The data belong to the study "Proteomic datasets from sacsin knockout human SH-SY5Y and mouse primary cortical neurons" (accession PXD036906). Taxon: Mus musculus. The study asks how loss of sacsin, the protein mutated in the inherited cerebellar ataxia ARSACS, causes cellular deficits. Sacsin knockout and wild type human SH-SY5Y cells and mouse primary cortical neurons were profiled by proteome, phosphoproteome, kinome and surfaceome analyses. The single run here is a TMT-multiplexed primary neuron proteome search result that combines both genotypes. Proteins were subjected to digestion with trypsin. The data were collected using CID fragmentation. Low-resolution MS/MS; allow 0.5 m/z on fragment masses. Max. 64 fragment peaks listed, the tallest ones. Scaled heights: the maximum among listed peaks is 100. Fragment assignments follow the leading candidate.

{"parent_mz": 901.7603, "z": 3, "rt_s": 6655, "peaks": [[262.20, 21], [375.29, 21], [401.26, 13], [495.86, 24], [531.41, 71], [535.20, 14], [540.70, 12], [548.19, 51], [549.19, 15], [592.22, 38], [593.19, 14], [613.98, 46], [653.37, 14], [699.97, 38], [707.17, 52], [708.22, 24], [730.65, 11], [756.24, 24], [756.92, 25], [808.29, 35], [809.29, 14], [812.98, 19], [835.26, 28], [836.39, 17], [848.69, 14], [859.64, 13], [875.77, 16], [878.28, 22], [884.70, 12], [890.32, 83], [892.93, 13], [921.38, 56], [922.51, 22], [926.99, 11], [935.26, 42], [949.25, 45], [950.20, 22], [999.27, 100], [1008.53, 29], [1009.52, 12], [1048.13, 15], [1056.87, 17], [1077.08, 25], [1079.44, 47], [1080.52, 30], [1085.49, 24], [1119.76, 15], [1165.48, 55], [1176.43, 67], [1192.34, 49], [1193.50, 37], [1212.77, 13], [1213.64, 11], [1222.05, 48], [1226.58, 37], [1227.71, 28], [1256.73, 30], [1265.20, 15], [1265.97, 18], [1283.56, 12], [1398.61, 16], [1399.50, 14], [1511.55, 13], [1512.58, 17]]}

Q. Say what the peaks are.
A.
535.20  y4
592.22  y5 +G
707.17  y6 +D
835.26  y7 +Q
949.25  y8 +N
1192.34  y10 +DQ
653.37  y11^2+ +L
812.98  y14^2+ +FGD
848.69  y15^2+ +A
401.26  b2 +[TMT6plex]-GN
548.19  b3 +F
808.29  b5 +PY
921.38  b6 +L
1008.53  b7 +S
1079.44  b8 +A
1226.58  b9 +F
1283.56  b10 +G
1398.61  b11 +D
699.97  b11^2+
1511.55  b12 +L
756.24  b12^2+
878.28  b14^2+ +DQ
935.26  b15^2+ +N
999.27  b16^2+ +Q
1056.87  b17^2+ +D
1085.49  b18^2+ +G
1165.48  b19^2+ +C[Carbamidomethyl]
1222.05  b20^2+ +I
1265.20  b21^2+ +S
549.19  b3 iso1
593.19  y5 iso1
708.22  y6 iso1
809.29  b5 iso1
836.39  y7 iso1
922.51  b6 iso1
950.20  y8 iso1
1009.52  b7 iso1
1080.52  b8 iso1
1193.50  y10 iso1
1227.71  b9 iso1
1399.50  b11 iso1

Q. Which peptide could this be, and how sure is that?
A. [TMT6plex]-GNFPYLSAFGDLDQNQDGC[Carbamidomethyl]ISR [secure, 99%]

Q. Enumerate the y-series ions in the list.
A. y4, y5, y6, y7, y8, y10, y11, y14 and y15.

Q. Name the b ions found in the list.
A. b2, b3, b5, b6, b7, b8, b9, b10, b11, b12, b14, b15, b16, b17, b18, b19, b20 and b21.